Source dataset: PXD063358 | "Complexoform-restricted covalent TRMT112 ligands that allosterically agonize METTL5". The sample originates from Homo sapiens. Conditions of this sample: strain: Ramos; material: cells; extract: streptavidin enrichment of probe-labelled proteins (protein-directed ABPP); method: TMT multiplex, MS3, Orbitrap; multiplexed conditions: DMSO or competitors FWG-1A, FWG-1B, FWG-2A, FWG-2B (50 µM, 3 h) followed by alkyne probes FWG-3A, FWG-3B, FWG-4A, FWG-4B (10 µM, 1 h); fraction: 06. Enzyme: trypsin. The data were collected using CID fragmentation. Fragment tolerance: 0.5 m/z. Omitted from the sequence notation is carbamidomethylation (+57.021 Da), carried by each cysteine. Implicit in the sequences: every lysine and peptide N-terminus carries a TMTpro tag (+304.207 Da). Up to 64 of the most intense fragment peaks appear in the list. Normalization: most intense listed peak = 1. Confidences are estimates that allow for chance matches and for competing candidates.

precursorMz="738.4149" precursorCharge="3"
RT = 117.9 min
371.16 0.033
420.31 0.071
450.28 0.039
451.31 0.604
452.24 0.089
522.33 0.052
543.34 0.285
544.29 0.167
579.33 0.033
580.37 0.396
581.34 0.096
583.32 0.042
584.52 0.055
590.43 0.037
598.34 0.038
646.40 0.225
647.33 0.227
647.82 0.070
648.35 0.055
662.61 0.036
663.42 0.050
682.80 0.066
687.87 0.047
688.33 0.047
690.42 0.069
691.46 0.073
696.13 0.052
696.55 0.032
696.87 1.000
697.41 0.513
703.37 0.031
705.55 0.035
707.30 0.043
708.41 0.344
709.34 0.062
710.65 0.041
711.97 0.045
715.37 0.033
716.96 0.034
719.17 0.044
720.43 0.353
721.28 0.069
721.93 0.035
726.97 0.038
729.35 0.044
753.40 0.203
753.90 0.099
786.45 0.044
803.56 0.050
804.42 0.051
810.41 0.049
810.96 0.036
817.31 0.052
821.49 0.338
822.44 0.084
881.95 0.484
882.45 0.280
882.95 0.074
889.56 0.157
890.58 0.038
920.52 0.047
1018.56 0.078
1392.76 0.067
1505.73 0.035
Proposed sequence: DIISGVEM[Oxidation]QVLQEK
P(correct): 99%
Chemical formula: C84[13C]14H167N19[15N]4O31S; Error: -1.9 ppm; Share of listed intensity explained: 62%; Cleavages seen: 10 of 13; Protein match: Valine--tRNA ligase, mitochondrial (VARS2, Q5ST30); Residues: 671-684; Residues whose order the peaks leave open: S4-V6
Peak assignments:
371.16 0.033 <unknown>
420.31 0.071 <b1>
450.28 0.039 <unknown>
451.31 0.604 <y1>
452.24 0.089 <y1+i>
522.33 0.052 <unknown>
543.34 0.285 <unknown>
544.29 0.167 <unknown>
579.33 0.033 <unknown>
580.37 0.396 <y2>
581.34 0.096 <y2+i>
583.32 0.042 <b8(2+)>
584.52 0.055 <unknown>
590.43 0.037 <unknown>
598.34 0.038 <y7(2+)>
646.40 0.225 <b3>
647.33 0.227 <b9(2+)>
647.82 0.070 <unknown>
648.35 0.055 <unknown>
662.61 0.036 <unknown>
663.42 0.050 <unknown>
682.80 0.066 <unknown>
687.87 0.047 <b10-H2O(2+)>
688.33 0.047 <unknown>
690.42 0.069 <y3-H2O>
691.46 0.073 <y3-NH3>
696.13 0.052 <unknown>
696.55 0.032 <unknown>
696.87 1.000 <b10(2+)>
697.41 0.513 <unknown>
703.37 0.031 <unknown>
705.55 0.035 <unknown>
707.30 0.043 <unknown>
708.41 0.344 <y3>
709.34 0.062 <y3+i>
710.65 0.041 <unknown>
711.97 0.045 <unknown>
715.37 0.033 <b4-H2O>
716.96 0.034 <unknown>
719.17 0.044 <unknown>
720.43 0.353 <unknown>
721.28 0.069 <unknown>
721.93 0.035 <unknown>
726.97 0.038 <unknown>
729.35 0.044 <unknown>
753.40 0.203 <b11(2+)>
753.90 0.099 <unknown>
786.45 0.044 <unknown>
803.56 0.050 <y4-H2O>
804.42 0.051 <y4-NH3>
810.41 0.049 <unknown>
810.96 0.036 <unknown>
817.31 0.052 <unknown>
821.49 0.338 <y4>
822.44 0.084 <y4+i>
881.95 0.484 <b13(2+)>
882.45 0.280 <unknown>
882.95 0.074 <unknown>
889.56 0.157 <b6>
890.58 0.038 <b6+i>
920.52 0.047 <y5>
1018.56 0.078 <b7>
1392.76 0.067 <b10>
1505.73 0.035 <b11>